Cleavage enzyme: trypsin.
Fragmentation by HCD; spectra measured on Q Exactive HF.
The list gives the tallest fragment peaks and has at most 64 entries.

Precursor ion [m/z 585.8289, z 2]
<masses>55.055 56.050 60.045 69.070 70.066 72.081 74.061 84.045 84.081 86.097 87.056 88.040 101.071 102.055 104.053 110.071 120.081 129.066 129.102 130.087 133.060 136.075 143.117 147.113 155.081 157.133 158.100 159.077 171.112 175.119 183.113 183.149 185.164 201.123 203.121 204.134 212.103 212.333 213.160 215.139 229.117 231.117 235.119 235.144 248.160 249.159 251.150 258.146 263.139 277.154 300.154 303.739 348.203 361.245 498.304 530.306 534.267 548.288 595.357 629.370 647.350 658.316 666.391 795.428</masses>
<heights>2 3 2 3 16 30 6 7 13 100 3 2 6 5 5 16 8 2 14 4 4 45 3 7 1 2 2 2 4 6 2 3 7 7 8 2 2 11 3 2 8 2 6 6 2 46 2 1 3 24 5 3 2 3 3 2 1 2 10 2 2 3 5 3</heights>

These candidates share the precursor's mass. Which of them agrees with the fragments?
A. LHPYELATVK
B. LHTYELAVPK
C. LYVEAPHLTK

C, namely LYVEAPHLTK.

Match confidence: 0.99
Identified fragments:
y1 +K 147.113
y2 +T 248.160
y3 +L 361.245
y4 +H 498.304
y5 +P 595.357
y6 +A 666.391
y7 +E 795.428
b2 +LY 277.154
y1-18 129.102
y1-17 130.087
a2 249.159
internal-VE-28 201.123
internal-LT 215.139
internal-VE 229.117
internal-PH 235.119
internal-YV-28 235.144
internal-HL 251.150
internal-YV 263.139
internal-VEA 300.154
internal-PHL 348.203
imm. P 70.066
imm. V 72.081
imm. T 74.061
imm. E-18 84.045
imm. K-17 84.081
imm. L/I 86.097
imm. E 102.055
imm. H 110.071
imm. Y 136.075